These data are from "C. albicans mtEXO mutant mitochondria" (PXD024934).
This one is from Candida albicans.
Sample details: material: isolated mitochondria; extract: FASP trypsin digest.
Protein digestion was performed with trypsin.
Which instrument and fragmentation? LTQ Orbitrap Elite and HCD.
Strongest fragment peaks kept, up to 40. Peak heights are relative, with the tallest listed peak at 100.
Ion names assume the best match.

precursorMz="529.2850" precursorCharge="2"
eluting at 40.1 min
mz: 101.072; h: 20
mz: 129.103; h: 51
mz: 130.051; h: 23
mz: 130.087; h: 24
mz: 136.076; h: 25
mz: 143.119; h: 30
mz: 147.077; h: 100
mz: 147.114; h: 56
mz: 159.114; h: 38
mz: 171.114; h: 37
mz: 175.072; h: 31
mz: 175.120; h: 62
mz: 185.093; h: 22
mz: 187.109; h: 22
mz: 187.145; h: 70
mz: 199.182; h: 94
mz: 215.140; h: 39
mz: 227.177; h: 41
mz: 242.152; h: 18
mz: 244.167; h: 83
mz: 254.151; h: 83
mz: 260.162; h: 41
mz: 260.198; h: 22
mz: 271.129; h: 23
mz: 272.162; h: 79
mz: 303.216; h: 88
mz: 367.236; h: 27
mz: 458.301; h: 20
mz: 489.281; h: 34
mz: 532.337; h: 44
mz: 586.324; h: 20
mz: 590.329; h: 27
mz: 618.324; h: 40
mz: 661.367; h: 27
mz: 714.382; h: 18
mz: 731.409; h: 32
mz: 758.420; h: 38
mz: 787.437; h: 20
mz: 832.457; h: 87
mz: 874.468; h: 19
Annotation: y(1) +K at 147.114, y(2) +P at 244.167, y(5) +DQV at 586.324, y(6) +Q at 714.382, y(1)-H2O at 129.103, y(1)-NH3 at 130.087, immonium Q at 101.072
Rank 1: ETIQDQVPK
Conf.: high
Modifications: none; Calculated monoisotopic mass: 1056.5451 Da; Bonds covered: 4 of 8; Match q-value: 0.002; Protein: dynamin GTPase (DNM1, A0A1D8PKC9); Protein positions: 795-803; Precursor neutral mass: 1056.555 Da; Stretches of unproven order: E1-I3, D5-V7
Likely co-fragmented peptide: LLTLEADKR/2 at m/z 529.82, with y(1) at 175.120, b(2) at 227.177, y(2) at 303.216, y(4) at 489.281, y(5) at 618.324, y(6) at 731.409, y(7) at 832.457